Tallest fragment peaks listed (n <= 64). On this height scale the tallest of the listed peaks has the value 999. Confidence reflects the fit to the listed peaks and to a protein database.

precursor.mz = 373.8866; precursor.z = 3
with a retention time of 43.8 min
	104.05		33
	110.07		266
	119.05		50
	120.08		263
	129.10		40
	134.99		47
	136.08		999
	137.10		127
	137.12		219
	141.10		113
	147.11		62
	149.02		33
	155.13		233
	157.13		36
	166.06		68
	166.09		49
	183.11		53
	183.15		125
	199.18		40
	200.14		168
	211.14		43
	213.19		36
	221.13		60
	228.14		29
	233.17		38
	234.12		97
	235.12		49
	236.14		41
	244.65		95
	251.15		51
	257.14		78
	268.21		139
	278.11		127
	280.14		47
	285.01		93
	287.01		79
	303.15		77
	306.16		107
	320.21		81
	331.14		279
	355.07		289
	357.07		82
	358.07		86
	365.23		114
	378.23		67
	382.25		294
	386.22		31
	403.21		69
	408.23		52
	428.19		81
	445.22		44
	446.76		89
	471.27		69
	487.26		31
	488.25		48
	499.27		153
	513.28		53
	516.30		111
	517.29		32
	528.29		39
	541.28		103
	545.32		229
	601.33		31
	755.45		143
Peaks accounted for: 155.13 is y1 +K(+8.01); 268.21 is y2 +I; 382.25 is y3 +N; 545.32 is y4 +Y; 755.45 is y6 +PI; 378.23 is y6(2+); 446.76 is y7(2+) +H; 228.14 is b2 +NI; 137.12 is y1-18; 365.23 is y3-17; 528.29 is y4-17; 445.22 is b4-17; 200.14 is a2; 183.15 is int. PI-28; 211.14 is int. PI; 235.12 is int. HP; 251.15 is int. IH; 278.11 is int. YN; 488.25 is int. PIYN; 601.33 is int. PIYNI; 110.07 is imm. H; 136.08 is imm. Y
Best match: NIHPIYNIK(+8.01) (firm)
Backbone bonds with an ion: 6 of 8 | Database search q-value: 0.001 | Observed mass: 1118.638 Da | Order not fixed by the main ion series: N1-I2, P4-I5

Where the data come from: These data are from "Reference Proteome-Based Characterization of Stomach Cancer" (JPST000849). Species sampled: Homo sapiens. Sample details: strain: SNU-1; material: cells; health: stomach cancer; fraction: fraction 7. Enzyme: trypsin. Instrument used: Q Exactive. Fragmentation used: HCD.